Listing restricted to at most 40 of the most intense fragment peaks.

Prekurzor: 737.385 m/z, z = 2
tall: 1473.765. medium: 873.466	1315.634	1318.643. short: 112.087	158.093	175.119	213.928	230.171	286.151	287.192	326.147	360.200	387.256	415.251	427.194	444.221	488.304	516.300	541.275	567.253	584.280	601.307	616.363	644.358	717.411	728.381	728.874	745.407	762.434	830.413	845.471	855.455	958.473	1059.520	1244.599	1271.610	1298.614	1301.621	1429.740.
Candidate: (+229.16)-GQTQTQPGSGQR
Confidence in the match: confident
PTMs: a TMT 6/10/11-plex tag on the N-terminus; Theoretical neutral mass: 1472.7535 Da; Bonds covered: 8 of 11; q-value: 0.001; Protein's organism: Homo sapiens; Peptide ends: one end was not made by the enzyme; Order not fixed by the main ion series: P7-S9, G10-Q11
What each peak is: [(1473.77, "precursor"), (873.47, "b6"), (601.31, "y6"), (175.12, "y1"), (584.28, "y6-NH3"), (230.17, "cleaved tag"), (644.36, "b4"), (728.87, "precursor-NH3^2"), (745.41, "b5"), (728.38, "precursor-H2O^2"), (415.25, "b2"), (845.47, "a6"), (1059.52, "y10"), (287.19, "b1"), (830.41, "y8"), (516.30, "b3"), (387.26, "a2"), (958.47, "y9"), (427.19, "internal PGSGQ"), (855.46, "b6-H2O"), (717.41, "a5"), (112.09, "R-NH3 immonium"), (616.36, "a4"), (158.09, "y1-NH3"), (286.15, "y2-NH3"), (488.30, "a3"), (360.20, "y3")]

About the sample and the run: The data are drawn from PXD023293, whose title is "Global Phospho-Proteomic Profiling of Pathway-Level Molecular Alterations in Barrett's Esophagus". The sample is from Homo sapiens. enzyme=trypsin. Mass spectrometer: Q Exactive HF-X. Fragment m/z values are singly charged equivalents where a charge could be assigned, and as recorded otherwise.